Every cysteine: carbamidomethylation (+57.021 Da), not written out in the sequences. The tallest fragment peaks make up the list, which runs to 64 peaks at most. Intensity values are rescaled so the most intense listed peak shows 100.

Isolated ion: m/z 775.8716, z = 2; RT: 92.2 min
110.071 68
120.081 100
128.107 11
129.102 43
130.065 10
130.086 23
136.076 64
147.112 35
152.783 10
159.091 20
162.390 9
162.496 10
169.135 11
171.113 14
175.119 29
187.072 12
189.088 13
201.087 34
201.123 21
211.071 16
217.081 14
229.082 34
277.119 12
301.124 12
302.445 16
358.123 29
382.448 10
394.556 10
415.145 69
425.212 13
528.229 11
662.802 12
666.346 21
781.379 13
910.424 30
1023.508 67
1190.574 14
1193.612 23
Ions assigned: immonium Y (136.076), int(GI) (171.113), y1 (175.119), int(EG) (187.072), a2 (201.087), b2-18 (211.071), b2 (229.082), b3 (358.123), b4 (415.145), y3 (425.212), b5 (528.229), y6 (781.379), y7 (910.424), y8 (1023.508), y10 (1193.612)
Hits:
#1 [Acetyl]-DAEGILEDLQSYR	moderate

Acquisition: Species of origin: Homo sapiens. Digestion enzyme: trypsin. Instrument for these spectra: Q Exactive HF.